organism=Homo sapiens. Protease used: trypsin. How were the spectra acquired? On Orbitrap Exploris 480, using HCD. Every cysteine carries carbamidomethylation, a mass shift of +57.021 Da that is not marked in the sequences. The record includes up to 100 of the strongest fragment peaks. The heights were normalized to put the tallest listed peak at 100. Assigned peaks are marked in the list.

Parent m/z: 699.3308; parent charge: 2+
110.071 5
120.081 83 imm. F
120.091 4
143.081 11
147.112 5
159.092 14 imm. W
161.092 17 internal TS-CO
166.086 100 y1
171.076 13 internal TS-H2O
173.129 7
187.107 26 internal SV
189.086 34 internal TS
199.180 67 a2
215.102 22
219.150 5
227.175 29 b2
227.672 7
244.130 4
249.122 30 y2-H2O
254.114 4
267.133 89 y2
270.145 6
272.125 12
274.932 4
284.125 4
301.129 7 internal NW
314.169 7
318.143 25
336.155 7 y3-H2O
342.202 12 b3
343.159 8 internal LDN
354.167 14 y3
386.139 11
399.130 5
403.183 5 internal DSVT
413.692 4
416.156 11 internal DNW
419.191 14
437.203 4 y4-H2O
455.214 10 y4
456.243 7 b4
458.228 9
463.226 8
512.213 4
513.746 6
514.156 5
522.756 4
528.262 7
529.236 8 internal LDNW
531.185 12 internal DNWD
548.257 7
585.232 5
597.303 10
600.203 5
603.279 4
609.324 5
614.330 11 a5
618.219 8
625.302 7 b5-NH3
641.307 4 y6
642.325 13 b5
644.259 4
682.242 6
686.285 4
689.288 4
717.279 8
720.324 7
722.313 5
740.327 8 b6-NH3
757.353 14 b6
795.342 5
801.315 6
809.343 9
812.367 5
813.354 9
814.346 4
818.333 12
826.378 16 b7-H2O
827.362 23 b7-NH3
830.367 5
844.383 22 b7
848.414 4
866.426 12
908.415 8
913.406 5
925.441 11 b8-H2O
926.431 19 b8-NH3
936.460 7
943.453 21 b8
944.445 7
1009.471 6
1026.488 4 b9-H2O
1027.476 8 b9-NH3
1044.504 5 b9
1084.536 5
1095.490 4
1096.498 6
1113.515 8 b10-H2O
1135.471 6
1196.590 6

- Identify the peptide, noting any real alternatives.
  LLDNWDSVTSTF
Posterior probability: 0.99
Not ruled out: nothing close